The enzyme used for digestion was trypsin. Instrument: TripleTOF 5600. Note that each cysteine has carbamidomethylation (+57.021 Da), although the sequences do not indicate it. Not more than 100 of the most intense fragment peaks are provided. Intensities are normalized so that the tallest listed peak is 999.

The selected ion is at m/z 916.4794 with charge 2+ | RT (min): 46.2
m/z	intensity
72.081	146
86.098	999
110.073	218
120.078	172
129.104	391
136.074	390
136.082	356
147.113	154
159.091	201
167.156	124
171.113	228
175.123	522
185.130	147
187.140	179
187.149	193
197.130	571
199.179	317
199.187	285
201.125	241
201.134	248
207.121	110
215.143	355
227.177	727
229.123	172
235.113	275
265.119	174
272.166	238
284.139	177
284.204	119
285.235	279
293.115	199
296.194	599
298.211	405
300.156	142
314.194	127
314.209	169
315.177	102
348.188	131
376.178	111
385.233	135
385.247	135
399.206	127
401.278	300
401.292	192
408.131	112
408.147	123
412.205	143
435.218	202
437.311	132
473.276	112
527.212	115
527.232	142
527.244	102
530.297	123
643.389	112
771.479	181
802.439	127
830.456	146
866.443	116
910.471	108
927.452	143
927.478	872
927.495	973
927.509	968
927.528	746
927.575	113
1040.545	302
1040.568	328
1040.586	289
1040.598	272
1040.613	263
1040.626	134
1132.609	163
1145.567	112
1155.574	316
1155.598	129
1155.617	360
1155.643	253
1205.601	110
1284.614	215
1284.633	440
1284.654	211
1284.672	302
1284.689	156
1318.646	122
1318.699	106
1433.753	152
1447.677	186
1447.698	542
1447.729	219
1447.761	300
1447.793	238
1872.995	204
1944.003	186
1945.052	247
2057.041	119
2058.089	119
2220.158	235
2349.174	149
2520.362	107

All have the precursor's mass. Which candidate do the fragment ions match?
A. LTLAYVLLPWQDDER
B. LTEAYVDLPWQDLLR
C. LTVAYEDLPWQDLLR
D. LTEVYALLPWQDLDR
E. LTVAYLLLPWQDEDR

Result: C, LTVAYEDLPWQDLLR. Matches among the b and y ions: 1 for A, 6 for B, 10 for C, 2 for D and 5 for E.

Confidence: very strong
Peak assignments: {"y3": 401.292, "y6": 830.456, "y7": 927.509, "y8": 1040.586, "y9": 1155.617, "y10": 1284.654, "y11": 1447.729, "b2": 215.143, "b3": 314.209, "b4": 385.247, "y7-NH3": 910.471, "b2-H2O": 197.130, "b3-H2O": 296.194, "b5-H2O": 530.297, "immonium V": 72.081, "immonium L/I": 86.098, "immonium Y": 136.074, "immonium W": 159.091}